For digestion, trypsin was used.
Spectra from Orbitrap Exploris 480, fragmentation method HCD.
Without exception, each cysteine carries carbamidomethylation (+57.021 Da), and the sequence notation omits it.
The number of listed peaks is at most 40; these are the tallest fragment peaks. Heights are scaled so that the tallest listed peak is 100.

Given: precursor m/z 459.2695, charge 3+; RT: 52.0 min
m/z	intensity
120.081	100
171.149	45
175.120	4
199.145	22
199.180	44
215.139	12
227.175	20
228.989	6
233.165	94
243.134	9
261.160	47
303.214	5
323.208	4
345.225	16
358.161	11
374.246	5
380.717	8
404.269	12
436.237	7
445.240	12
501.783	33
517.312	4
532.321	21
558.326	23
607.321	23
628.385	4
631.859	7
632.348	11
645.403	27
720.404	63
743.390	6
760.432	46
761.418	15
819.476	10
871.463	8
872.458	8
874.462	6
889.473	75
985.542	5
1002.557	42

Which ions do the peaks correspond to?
{"303.214": "y2 +RK", "532.321": "y4 +QT", "645.403": "y5 +L", "323.208": "y5++", "760.432": "y6 +D", "380.717": "y6++", "889.473": "y7 +E", "445.240": "y7++", "1002.557": "y8 +L", "501.783": "y8++", "558.326": "y9++ +L", "631.859": "y10++ +F", "261.160": "b2 +IF", "374.246": "b3 +L", "871.463": "y7-H2O", "436.237": "y7-H2O++", "233.165": "a2", "199.180": "int(LL-CO)", "215.139": "int(LE-CO)", "227.175": "int(LL)", "243.134": "int(LE)", "358.161": "int(LED)", "120.081": "imm. F"}

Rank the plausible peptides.
IFLLEDLQTRK
Probability correct: 99%